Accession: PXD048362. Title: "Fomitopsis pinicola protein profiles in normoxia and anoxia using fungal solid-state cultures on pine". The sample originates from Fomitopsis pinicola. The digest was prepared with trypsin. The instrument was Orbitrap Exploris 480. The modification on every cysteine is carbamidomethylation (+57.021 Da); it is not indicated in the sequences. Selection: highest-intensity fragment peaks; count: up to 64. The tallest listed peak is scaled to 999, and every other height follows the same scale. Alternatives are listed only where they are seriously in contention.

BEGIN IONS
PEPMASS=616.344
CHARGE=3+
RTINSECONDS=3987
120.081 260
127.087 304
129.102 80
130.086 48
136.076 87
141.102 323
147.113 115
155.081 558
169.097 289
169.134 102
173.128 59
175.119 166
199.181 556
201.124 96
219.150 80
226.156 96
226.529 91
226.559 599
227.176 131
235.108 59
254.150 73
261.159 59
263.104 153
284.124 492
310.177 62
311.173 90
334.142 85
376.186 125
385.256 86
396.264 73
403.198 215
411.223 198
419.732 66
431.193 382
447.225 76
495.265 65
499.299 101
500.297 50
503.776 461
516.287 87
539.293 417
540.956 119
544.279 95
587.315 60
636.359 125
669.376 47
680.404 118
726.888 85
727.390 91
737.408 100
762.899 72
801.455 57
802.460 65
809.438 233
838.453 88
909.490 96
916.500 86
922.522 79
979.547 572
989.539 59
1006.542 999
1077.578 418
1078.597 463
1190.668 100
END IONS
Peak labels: 175.119 y1, 385.256 y3, 499.299 y4, 636.359 y5, 737.408 y6, 838.453 y7, 419.732 y7 2+, 909.490 y8, 1006.542 y9, 503.776 y9 2+, 1077.578 y10, 539.293 y10 2+, 1190.668 y11, 669.376 y12 2+, 726.888 y13 2+, 540.956 y15 3+, 227.176 b2, 411.223 y7-NH3 2+, 495.265 y9-NH3 2+, 199.181 a2, 284.124 int. PAD, 334.142 int. ADF, 376.186 int. DFI, 431.193 int. PADF, 447.225 int. ADFI, 544.279 int. PADFI, 120.081 F immonium, 727.390 y13 2+ 13C
Peptide: LIPADFIAPATTHNPIR
Assignment confidence: 0.50
Alternatives: IIPADFIAPATTHNPIR (0.50)
Mass alone cannot separate the I and L versions.
Likely also present: GPVGLEGLVTYK, charge 2, m/z 616.85; its peaks: 147.113 y1, 155.081 b2, 254.150 b3, 310.177 y2, 311.173 b4, 680.404 y6, 809.438 y7, 922.522 y8, 979.547 y9